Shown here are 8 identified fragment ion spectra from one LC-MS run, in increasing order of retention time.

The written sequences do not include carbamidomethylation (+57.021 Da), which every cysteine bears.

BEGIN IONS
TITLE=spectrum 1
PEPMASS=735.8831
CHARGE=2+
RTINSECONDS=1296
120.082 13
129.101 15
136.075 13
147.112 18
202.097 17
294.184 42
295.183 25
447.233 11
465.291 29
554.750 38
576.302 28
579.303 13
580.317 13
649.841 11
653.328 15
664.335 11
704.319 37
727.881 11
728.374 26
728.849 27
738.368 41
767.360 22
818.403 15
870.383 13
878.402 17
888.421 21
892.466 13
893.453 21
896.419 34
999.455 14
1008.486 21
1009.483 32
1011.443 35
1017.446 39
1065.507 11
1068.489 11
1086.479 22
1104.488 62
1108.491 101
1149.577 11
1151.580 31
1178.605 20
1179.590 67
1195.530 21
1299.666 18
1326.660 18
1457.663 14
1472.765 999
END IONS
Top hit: RVETKYDDGIFK
Match confidence: good, 90%
Could also be: none close
Interpreted peaks: y1+ +K at 147.112 | y2+ +F at 294.184 | y5+ +DGI at 579.303 | b7+ at 892.466 | y1-H2O+ at 129.101 | Imm-F at 120.082 | Imm-Y at 136.075

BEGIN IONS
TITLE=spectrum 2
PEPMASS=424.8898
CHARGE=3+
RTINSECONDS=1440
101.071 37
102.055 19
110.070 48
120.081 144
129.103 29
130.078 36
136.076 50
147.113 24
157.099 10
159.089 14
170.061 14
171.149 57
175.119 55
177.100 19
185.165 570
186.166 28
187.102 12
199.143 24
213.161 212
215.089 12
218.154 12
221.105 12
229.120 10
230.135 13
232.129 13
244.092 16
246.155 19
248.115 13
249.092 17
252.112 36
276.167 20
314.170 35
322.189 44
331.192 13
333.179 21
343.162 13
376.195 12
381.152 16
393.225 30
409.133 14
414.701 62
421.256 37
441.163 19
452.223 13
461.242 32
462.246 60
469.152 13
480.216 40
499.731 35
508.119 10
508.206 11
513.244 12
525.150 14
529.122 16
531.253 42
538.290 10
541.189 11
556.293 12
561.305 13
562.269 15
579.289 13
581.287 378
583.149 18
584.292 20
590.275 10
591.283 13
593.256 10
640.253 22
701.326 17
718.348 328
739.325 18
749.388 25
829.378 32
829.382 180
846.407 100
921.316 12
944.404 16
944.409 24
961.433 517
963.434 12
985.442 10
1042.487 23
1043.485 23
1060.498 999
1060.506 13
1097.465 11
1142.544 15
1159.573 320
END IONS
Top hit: IVVDQHCVFR
Match confidence: firm, 99%
Could also be: none close
Interpreted peaks: y1+ +R at 175.119 | y2+ +F at 322.189 | y3+ +V at 421.256 | y4+ +C at 581.287 | y5+ +H at 718.348 | y6+ +Q at 846.407 | y7+ +D at 961.433 | y8+ +V at 1060.498 | y9+ +V at 1159.573 | b2+ +IV at 213.161 | y5-NH3+ at 701.326 | y6-NH3+ at 829.378 | y7-NH3+ at 944.404 | y8-H2O+ at 1042.487 | y8-NH3+ at 1043.485 | y9-NH3+ at 1142.544 | b5-NH3+ at 538.290 | a2+ at 185.165 | internal VV-CO at 171.149 | internal VV at 199.143 | internal DQ at 244.092 | internal VVD at 314.170 | internal VDQ at 343.162 | internal DQH at 381.152 | Imm-Q at 101.071 | Imm-H at 110.070 | Imm-F at 120.081 | a2+ iso1 at 186.166

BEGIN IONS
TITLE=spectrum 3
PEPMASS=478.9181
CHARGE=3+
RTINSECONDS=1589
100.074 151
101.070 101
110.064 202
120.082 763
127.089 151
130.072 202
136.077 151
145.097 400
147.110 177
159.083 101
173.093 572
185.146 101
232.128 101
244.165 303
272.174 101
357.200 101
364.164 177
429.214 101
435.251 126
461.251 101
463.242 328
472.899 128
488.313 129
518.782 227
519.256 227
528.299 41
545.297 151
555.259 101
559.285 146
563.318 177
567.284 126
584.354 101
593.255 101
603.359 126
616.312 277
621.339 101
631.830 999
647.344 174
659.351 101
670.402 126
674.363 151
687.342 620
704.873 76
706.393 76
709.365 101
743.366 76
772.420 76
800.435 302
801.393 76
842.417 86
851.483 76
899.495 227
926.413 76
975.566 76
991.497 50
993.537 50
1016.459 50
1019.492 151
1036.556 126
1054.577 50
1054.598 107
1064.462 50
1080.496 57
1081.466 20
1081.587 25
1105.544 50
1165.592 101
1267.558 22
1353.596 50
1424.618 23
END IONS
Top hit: ATPEHVIAGWEPK
Match confidence: firm, 99%
Could also be: none close
Interpreted peaks: y1+ +K at 147.110 | y2+ +P at 244.165 | y4+ +WE at 559.285 | y5+ +G at 616.312 | y6+ +A at 687.342 | y7+ +I at 800.435 | y8+ +V at 899.495 | y9+ +H at 1036.556 | y9++ at 518.782 | y10+ +E at 1165.592 | y11++ +P at 631.830 | b2+ +AT at 173.093 | a2+ at 145.097

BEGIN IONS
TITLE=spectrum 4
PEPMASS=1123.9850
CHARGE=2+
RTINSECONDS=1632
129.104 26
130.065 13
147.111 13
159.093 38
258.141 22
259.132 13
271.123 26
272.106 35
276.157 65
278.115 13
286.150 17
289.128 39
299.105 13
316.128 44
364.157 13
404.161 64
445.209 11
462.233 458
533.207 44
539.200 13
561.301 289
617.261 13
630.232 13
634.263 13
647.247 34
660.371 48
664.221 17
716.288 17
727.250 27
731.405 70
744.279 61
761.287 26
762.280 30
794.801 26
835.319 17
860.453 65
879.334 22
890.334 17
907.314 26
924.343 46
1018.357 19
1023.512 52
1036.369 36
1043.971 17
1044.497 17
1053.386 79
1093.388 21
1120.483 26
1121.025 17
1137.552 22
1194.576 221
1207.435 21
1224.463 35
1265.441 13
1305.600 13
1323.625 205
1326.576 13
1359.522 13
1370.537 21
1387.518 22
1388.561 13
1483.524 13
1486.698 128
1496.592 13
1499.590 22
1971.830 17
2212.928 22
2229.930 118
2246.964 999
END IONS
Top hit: CKDENNYEGNYEAVVWEK
Match confidence: firm, 99%
Could also be: none close
Interpreted peaks: y1+ +K at 147.111 | y2+ +E at 276.157 | y3+ +W at 462.233 | y4+ +V at 561.301 | y5+ +V at 660.371 | y6+ +A at 731.405 | y7+ +E at 860.453 | y8+ +Y at 1023.512 | y9+ +N at 1137.552 | y10+ +G at 1194.576 | y11+ +E at 1323.625 | y12+ +Y at 1486.698 | y17++ at 1043.971 | b2+ +CK at 289.128 | b3+ +D at 404.161 | b4+ +E at 533.207 | b5+ +N at 647.247 | b6+ +N at 761.287 | b7+ +Y at 924.343 | b8+ +E at 1053.386 | b10+ +GN at 1224.463 | b11+ +Y at 1387.518 | b16+ at 1971.830 | y2-H2O+ at 258.141 | y2-NH3+ at 259.132 | y3-NH3+ at 445.209 | y11-H2O+ at 1305.600 | b2-H2O+ at 271.123 | b2-NH3+ at 272.106 | b7-NH3+ at 907.314 | b8-NH3+ at 1036.369 | b9-NH3+ at 1093.388 | b10-NH3+ at 1207.435 | b14-NH3++ at 835.319 | a11+ at 1359.522 | precursor+ at 2246.964 | internal NY at 278.115 | internal WE at 316.128 | Imm-W at 159.093

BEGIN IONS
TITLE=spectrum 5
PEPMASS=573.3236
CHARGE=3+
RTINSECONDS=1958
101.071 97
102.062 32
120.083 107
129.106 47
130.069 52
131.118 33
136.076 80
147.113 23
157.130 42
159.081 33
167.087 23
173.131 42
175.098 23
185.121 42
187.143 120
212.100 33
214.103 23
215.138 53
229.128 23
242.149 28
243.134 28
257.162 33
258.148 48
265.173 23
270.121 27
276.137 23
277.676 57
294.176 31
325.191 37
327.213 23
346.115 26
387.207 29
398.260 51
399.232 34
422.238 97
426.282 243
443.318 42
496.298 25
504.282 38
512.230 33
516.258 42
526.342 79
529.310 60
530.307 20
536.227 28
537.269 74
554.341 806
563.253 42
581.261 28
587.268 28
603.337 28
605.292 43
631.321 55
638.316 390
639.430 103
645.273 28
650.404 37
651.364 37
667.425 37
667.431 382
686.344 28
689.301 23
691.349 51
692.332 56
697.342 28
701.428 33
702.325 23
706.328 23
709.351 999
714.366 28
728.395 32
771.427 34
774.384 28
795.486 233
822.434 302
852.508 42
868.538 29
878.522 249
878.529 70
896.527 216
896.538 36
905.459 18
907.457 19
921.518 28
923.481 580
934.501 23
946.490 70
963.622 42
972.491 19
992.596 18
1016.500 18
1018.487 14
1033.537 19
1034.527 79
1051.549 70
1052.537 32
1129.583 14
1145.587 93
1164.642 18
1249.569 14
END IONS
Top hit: RLGVQLQTIATDFQK
Match confidence: firm, 99%
Could also be: none close
Interpreted peaks: y1+ +K at 147.113 | y3+ +FQ at 422.238 | y4+ +D at 537.269 | y5+ +T at 638.316 | y6+ +A at 709.351 | y7+ +I at 822.434 | y8+ +T at 923.481 | y9+ +Q at 1051.549 | y10+ +L at 1164.642 | b3+ +RLG at 327.213 | b4+ +V at 426.282 | b5+ +Q at 554.341 | b5++ at 277.676 | b6+ +L at 667.425 | b7+ +Q at 795.486 | b8+ +T at 896.527 | y2-H2O+ at 257.162 | y2-NH3+ at 258.148 | y6-H2O+ at 691.349 | y6-NH3+ at 692.332 | y8-H2O+ at 905.459 | y9-H2O+ at 1033.537 | y9-NH3+ at 1034.527 | b6-NH3+ at 650.404 | b8-H2O+ at 878.522 | b9-NH3+ at 992.596 | b9-H2O++ at 496.298 | a5+ at 526.342 | a6+ at 639.430 | a8+ at 868.538 | internal TI-CO at 187.143 | internal TI at 215.138 | internal QL at 242.149 | internal FQ at 276.137 | Imm-Q at 101.071 | Imm-F at 120.083

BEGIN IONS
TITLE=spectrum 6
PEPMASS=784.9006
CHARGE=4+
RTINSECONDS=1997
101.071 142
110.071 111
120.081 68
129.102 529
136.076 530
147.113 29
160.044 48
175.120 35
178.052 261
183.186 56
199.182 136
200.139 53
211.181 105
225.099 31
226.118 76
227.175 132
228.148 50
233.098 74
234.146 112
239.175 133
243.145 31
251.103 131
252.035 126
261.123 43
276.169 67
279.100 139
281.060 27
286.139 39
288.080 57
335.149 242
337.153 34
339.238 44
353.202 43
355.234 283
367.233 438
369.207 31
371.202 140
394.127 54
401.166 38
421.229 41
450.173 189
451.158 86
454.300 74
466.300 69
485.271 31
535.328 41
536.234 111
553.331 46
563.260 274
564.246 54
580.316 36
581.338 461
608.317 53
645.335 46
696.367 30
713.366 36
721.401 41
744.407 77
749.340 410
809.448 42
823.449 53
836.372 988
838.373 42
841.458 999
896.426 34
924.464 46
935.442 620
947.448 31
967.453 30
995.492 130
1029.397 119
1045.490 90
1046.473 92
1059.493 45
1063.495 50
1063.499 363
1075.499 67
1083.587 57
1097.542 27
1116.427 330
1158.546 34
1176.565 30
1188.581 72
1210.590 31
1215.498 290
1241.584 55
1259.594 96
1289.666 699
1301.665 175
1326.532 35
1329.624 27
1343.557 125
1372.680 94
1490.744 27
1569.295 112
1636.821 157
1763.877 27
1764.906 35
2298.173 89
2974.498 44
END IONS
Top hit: YDDGIFKGVYTLKFDYQNKPYPLHSK
Match confidence: firm, 99%
Could also be: none close
Interpreted peaks: y1+ +K at 147.113 | y2+ +S at 234.146 | y3+ +H at 371.202 | y5+ +PL at 581.338 | y6+ +Y at 744.407 | y7+ +P at 841.458 | y7++ at 421.229 | y8++ +K at 485.271 | y9+ +N at 1083.587 | y13+ at 1636.821 | y14+ +K at 1764.906 | y19+ at 2298.173 | y20+++ +K at 809.448 | b2+ +YD at 279.100 | b3+ +D at 394.127 | b8+ at 896.426 | b9+ +V at 995.492 | b10+ +Y at 1158.546 | b11+ +T at 1259.594 | b12+ +L at 1372.680 | y1-H2O+ at 129.102 | y7-H2O+ at 823.449 | b11-H2O+ at 1241.584 | b18-H2O++ at 1075.499 | b20-NH3++ at 1188.581 | a2+ at 251.103 | internal DGI at 286.139 | internal DDGI at 401.166 | internal PYPLH at 608.317 | Imm-Q at 101.071 | Imm-H at 110.071 | Imm-F at 120.081 | Imm-Y at 136.076

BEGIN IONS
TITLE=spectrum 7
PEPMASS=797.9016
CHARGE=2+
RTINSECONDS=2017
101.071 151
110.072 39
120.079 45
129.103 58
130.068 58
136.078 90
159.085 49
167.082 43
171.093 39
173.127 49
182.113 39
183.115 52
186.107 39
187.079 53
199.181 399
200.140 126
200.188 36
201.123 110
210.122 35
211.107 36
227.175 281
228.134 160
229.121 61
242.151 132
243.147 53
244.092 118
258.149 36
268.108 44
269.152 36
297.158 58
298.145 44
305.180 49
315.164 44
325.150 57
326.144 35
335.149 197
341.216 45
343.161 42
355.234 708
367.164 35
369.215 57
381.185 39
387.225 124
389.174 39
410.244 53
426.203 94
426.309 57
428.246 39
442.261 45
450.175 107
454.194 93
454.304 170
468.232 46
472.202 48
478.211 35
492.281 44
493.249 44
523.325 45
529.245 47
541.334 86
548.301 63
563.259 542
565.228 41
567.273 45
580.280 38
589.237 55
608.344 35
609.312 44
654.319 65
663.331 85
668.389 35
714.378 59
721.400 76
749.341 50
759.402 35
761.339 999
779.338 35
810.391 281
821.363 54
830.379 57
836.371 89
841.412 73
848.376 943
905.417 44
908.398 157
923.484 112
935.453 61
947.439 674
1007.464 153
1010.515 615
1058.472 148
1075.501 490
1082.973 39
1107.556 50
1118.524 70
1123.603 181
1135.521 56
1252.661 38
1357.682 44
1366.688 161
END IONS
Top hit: EVGGEISIFDGSVTGK
Match confidence: firm, 99%
Could also be: none close
Interpreted peaks: y3+ +TGK at 305.180 | y6+ +GSV at 548.301 | y7+ +D at 663.331 | y8+ +F at 810.391 | y9+ +I at 923.484 | y10+ +S at 1010.515 | y11+ +I at 1123.603 | y12+ +E at 1252.661 | y14+ +GG at 1366.688 | b2+ +EV at 229.121 | b4+ +GG at 343.161 | b5+ +E at 472.202 | y1-H2O+ at 129.103 | y4-NH3+ at 387.225 | b2-H2O+ at 211.107 | b4-H2O+ at 325.150 | b5-H2O+ at 454.194 | b6-H2O+ at 567.273 | b7-H2O+ at 654.319 | a2+ at 201.123 | a3+ at 258.149 | a4+ at 315.164 | Imm-F at 120.079

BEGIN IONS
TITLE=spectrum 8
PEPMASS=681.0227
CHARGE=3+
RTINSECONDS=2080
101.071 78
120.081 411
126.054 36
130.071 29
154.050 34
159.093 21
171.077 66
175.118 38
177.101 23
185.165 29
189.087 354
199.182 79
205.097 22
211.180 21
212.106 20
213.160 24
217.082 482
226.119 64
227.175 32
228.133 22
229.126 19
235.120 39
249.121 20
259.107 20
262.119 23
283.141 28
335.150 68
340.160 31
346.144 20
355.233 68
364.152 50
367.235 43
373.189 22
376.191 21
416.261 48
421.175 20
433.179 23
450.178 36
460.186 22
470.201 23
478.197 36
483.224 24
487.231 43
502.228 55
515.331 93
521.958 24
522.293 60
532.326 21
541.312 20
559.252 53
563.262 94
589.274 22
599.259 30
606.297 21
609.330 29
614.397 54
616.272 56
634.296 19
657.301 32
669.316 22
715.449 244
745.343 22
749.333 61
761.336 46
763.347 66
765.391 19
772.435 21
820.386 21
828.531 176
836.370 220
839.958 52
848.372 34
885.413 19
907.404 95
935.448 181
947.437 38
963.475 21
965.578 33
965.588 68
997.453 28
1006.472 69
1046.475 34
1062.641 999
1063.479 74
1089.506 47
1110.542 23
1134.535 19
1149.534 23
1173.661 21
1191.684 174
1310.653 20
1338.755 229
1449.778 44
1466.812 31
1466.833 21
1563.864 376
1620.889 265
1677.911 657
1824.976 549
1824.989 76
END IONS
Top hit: SEFGGPQFEPHITVVGAIR
Match confidence: firm, 99%
Could also be: none close
Interpreted peaks: y1+ +R at 175.118 | y4+ +GAI at 416.261 | y5+ +V at 515.331 | y6+ +V at 614.397 | y7+ +T at 715.449 | y8+ +I at 828.531 | y9+ +H at 965.588 | y10+ +P at 1062.641 | y11+ +E at 1191.684 | y12+ +F at 1338.755 | y13+ +Q at 1466.812 | y14+ +P at 1563.864 | y15+ +G at 1620.889 | y16+ +G at 1677.911 | y17+ +F at 1824.976 | b2+ +SE at 217.082 | b3+ +F at 364.152 | b4+ +G at 421.175 | b5+ +G at 478.197 | y13-NH3+ at 1449.778 | b3-H2O+ at 346.144 | b5-H2O+ at 460.186 | a2+ at 189.087 | internal FG-CO at 177.101 | internal FG at 205.097 | internal PQ at 226.119 | internal VGA at 228.133 | internal PH at 235.120 | internal FGG at 262.119 | internal GPQ at 283.141 | internal GGPQ at 340.160 | internal PQF at 373.189 | internal PQFE at 502.228 | Imm-Q at 101.071 | Imm-F at 120.081

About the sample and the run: The sample was obtained from Cucumis melo var. momordica. The study characterises the proteome of extracellular vesicles isolated from melon phloem sap and asks how it changes in response to aphid infestation. Vesicle samples from aphid-infested and non-infested plants were analysed; each run holds two pooled samples, with two runs per condition. Phloem sap EVs purified, processed by automated SP3 on carboxylate magnetic beads, trypsin digested; nanoLC C18 60 min gradient on TripleTOF 6600plus, data-dependent acquisition. Sample details: material: phloem sap extracellular vesicles. The digest was prepared with trypsin. What were the spectra measured on? TripleTOF 5600.